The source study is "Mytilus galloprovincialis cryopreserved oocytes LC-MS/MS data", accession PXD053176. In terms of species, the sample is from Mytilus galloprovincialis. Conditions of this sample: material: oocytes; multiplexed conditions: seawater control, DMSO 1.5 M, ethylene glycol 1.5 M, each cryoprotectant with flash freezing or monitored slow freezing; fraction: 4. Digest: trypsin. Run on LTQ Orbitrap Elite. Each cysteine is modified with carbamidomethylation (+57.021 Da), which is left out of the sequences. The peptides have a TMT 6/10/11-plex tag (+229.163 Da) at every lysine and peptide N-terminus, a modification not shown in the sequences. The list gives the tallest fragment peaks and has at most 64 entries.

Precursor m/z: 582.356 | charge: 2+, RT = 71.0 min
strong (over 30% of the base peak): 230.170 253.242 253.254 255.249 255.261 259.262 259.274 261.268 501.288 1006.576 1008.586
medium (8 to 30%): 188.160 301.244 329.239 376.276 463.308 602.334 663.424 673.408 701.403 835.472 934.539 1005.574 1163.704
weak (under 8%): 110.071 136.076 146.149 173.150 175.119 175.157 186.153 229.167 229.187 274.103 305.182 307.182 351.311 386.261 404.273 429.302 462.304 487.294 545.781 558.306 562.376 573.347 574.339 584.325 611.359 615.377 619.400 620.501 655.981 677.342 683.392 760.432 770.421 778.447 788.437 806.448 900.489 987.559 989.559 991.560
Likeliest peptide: VGDTVSK
Certainty: 99%
Calculated mass: 1162.6963 Da | Explained intensity: 34% | Bonds covered: 6 of 6 | From protein: 3-methylcrotonyl-CoA carboxylase alpha subunit (MGAL_10B020298, A0A8B6HQN1) | Location: 691-697 | Order not fixed by the main ion series: none
Peak identities:
| m/z | ion |
|---|---|
| 230.17 | whole tag |
| 274.10 | int GDT |
| 301.24 | a1 |
| 329.24 | b1 |
| 376.28 | y1 |
| 386.26 | b2 |
| 463.31 | y2 |
| 501.29 | b3 |
| 562.38 | y3 |
| 573.35 | p-18^2 |
| 574.34 | a4 |
| 584.33 | b4-18 |
| 602.33 | b4 |
| 663.42 | y4 |
| 673.41 | a5 |
| 683.39 | b5-18 |
| 701.40 | b5 |
| 770.42 | b6-18 |
| 778.45 | y5 |
| 788.44 | b6 |
| 835.47 | y6 |
| 1163.70 | p |